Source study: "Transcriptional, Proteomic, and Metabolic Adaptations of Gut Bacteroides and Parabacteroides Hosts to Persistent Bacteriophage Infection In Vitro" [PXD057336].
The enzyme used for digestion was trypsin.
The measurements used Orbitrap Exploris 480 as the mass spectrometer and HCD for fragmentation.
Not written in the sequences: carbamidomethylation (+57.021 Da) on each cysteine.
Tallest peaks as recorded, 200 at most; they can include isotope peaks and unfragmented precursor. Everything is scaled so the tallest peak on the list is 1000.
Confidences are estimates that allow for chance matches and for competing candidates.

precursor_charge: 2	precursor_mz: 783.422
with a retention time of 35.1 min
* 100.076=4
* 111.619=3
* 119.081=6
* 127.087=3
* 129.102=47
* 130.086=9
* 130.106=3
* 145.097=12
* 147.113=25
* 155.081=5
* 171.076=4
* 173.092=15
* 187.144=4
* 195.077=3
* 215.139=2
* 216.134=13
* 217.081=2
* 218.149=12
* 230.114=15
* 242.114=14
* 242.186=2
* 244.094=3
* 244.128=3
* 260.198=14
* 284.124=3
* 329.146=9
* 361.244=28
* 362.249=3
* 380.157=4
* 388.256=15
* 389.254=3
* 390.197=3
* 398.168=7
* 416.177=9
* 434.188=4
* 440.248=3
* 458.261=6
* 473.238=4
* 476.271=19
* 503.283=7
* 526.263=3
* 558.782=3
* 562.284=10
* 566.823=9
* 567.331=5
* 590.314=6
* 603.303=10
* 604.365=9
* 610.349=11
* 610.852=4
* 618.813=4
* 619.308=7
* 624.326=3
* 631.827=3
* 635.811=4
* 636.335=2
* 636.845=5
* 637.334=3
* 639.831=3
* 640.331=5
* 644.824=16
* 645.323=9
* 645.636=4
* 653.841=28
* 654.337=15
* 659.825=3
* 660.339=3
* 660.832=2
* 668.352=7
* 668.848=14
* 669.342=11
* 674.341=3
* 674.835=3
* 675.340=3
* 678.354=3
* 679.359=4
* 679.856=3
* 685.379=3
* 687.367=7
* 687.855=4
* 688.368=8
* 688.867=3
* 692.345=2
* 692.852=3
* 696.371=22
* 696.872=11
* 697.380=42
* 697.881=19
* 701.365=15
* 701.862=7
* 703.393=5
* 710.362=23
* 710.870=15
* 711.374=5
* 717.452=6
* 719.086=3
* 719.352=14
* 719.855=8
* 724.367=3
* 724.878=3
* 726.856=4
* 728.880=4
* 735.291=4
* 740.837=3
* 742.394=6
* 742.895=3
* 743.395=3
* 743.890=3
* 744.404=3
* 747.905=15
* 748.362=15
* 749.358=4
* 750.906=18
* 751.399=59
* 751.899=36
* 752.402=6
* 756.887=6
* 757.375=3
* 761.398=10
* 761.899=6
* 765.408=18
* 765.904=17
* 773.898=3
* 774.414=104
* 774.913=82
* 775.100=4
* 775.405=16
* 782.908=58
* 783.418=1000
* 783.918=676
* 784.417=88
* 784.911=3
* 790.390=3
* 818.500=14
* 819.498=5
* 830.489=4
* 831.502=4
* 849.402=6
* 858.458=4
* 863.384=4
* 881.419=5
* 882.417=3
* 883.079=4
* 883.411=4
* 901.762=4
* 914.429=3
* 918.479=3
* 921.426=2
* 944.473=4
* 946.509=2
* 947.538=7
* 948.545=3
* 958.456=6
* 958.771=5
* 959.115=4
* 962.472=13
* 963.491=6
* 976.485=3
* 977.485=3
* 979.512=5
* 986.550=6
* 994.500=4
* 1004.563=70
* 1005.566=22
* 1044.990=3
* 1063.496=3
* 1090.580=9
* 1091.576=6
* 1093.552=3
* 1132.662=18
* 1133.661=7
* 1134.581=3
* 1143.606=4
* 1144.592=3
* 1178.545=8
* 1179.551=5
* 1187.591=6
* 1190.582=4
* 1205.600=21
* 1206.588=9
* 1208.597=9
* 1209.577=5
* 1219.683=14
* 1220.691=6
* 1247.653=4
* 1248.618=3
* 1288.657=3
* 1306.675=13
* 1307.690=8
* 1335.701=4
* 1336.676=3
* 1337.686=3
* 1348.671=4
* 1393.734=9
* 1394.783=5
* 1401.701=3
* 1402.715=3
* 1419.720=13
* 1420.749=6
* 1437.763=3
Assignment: ATSSSKGETLKDTIK
Estimated confidence: 99%
Chemical formula: C65H116N18O26
Share of listed intensity explained: 76%
Bond coverage: 13 of 14
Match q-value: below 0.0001
Protein match: Aspartate carbamoyltransferase (pyrB, A0AAQ0LIV2)
Residues: 75-89
Fragment annotation:
129.102,y1-H2O
130.086,y1-NH3
130.106,y1-H2O 13C
145.097,a2
147.113,y1
155.081,b2-H2O
173.092,b2
187.144,internal TL-CO
215.139,internal TL
216.134,internal SK
217.081,internal DT
242.114,b3-H2O
242.186,y2-H2O
244.128,internal KD
260.198,y2
329.146,b4-H2O
361.244,y3
362.249,y3 13C
390.197,internal SSSK
416.177,b5-H2O
434.188,b5
458.261,y4-H2O
473.238,b10-NH3²⁺
476.271,y4
562.284,b6
566.823,y10²⁺
603.303,b12²⁺
604.365,y5
610.349,y11²⁺
610.852,y11²⁺ 13C
619.308,b7
644.824,b13-H2O²⁺
645.323,b13-H2O²⁺ 13C
688.368,y13-H2O²⁺
688.867,y13-H2O²⁺ 13C
697.380,y13²⁺
697.881,y13²⁺ 13C
701.365,b14-H2O²⁺
701.862,b14-H2O²⁺ 13C
710.362,b14²⁺
710.870,b14²⁺ 13C
711.374,b14²⁺ 13C2
717.452,y6
747.905,y14²⁺
774.414,precursor-H2O²⁺
774.913,precursor-H2O²⁺ 13C
783.418,precursor²⁺
783.918,precursor²⁺ 13C
784.417,precursor²⁺ 13C2
818.500,y7
819.498,y7 13C
849.402,b9
944.473,b10-H2O
947.538,y8
948.545,y8 13C
962.472,b10
986.550,y9-H2O
1004.563,y9
1005.566,y9 13C
1090.580,b11
1091.576,b11 13C
1132.662,y10
1133.661,y10 13C
1187.591,b12-H2O
1205.600,b12
1219.683,y11
1220.691,y11 13C
1288.657,b13-H2O
1393.734,y13
1401.701,b14-H2O
1402.715,b14-NH3
1419.720,b14